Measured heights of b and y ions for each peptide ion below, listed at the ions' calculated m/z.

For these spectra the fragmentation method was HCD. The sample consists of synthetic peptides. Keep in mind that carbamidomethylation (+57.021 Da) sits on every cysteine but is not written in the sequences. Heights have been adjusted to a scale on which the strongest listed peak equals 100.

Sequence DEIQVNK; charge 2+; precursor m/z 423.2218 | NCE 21
147.113,8 "y1"
245.077,83 "b2"
261.156,18 "y2"
301.187,16 "y5++"
358.161,12 "b3"
360.224,21 "y3"
365.708,2 "y6++"
486.219,7 "b4"
488.283,50 "y4"
585.288,5 "b5"
601.367,100 "y5"
730.409,2 "y6"

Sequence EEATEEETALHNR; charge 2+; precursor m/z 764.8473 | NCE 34
175.119,22 "y1"
259.092,92 "b2"
289.162,50 "y2"
330.130,30 "b3"
356.198,2 "y6++"
420.720,3 "y7++"
426.221,87 "y3"
431.177,18 "b4"
485.241,7 "y8++"
539.305,56 "y4"
549.762,11 "y9++"
560.220,9 "b5"
600.286,22 "y10++"
610.342,58 "y5"
635.805,21 "y11++"
689.262,4 "b6"
700.326,5 "y12++"
711.390,89 "y6"
818.305,2 "b7"
840.432,79 "y7"
919.353,2 "b8"
969.475,100 "y8"
990.390,1 "b9"
1098.517,72 "y9"
1199.565,51 "y10"
1270.602,31 "y11"
1399.645,1 "y12"

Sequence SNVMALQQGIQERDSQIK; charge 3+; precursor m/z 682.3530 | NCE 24
147.113,1 "y1"
202.082,45 "b2"
260.197,1 "y2"
301.151,33 "b3"
432.191,6 "b4"
475.287,2 "y4"
502.262,4 "y8++"
503.228,8 "b5"
558.804,1 "y9++"
587.315,11 "y10++"
616.312,4 "b6"
651.344,12 "y11++"
715.373,30 "y12++"
744.371,1 "b7"
746.416,1 "y6"
771.915,46 "y13++"
807.434,87 "y14++"
872.429,2 "b8"
872.954,100 "y15++"
922.488,30 "y16++"
1003.517,1 "y8"
1042.535,1 "b10"